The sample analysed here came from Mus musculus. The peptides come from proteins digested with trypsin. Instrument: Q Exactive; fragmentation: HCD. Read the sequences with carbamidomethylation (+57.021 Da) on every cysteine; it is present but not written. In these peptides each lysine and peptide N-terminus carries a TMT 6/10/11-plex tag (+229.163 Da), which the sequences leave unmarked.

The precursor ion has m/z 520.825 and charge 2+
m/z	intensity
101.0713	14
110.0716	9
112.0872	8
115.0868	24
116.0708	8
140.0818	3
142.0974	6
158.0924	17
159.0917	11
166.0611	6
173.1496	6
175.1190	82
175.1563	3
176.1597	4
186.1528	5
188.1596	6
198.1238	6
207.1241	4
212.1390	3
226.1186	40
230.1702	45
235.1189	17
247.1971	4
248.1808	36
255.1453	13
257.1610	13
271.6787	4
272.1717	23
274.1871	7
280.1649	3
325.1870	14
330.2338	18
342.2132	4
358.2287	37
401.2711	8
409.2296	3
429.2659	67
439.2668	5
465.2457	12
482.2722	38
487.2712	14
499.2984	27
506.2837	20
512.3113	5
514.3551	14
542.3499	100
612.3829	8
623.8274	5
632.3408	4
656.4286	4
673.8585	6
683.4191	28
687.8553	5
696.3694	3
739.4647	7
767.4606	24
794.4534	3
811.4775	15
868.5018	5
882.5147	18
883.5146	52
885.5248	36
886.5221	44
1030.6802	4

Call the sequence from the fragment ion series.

In neutral form, the 2+ precursor at m/z 520.825 has a mass of 1039.635 Da.

Beginning at water plus a proton (19.018), read the y ions from the C-terminus:
y1 175.1190: +156.1012 = R
y2 274.1871: +99.0681 = V
y4 499.2984: +225.1113 = a gap (could be P + Q, in either order)
y5 612.3829: +113.0845 = L/I
y6 683.4191: +71.0362 = A
Taking the last y ion from MH+ leaves 357.22 = Q with the terminal +229.16

b ions: N-terminus first, starting mass one proton (1.007):
b1 358.2287: +357.2214 = Q with the terminal +229.16
b2 429.2659: +71.0372 = A
b3 542.3499: +113.0840 = L/I
b5 767.4606: +225.1107 = a gap (could be P + Q, in either order)
Difference between MH+ less water and the last b ion: 255.17 = a gap (could be R + V, in either order)

Combined: QAL{225.1107}VR. These steps give only the mass of each gap. Each L may be isoleucine.

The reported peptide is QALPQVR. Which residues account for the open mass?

The gap of 225.1107 is PQ, calculated 225.111.
The whole peptide comes to 1039.634 Da, against 1039.635 measured.

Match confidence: 98%
Peaks accounted for:
175.1190 y1
274.1871 y2
499.2984 y4
612.3829 y5
683.4191 y6
342.2132 y6++
358.2287 b1
429.2659 b2
542.3499 b3
767.4606 b5
158.0924 y1-NH3
257.1610 y2-NH3
482.2722 y4-NH3
330.2338 a1
401.2711 a2
514.3551 a3
739.4647 a5
512.3113 prec-NH3++
198.1238 int. PQ-CO
226.1186 int. PQ
325.1870 int. PQV
101.0713 immonium Q
112.0872 immonium R-NH3
230.1702 cleaved tag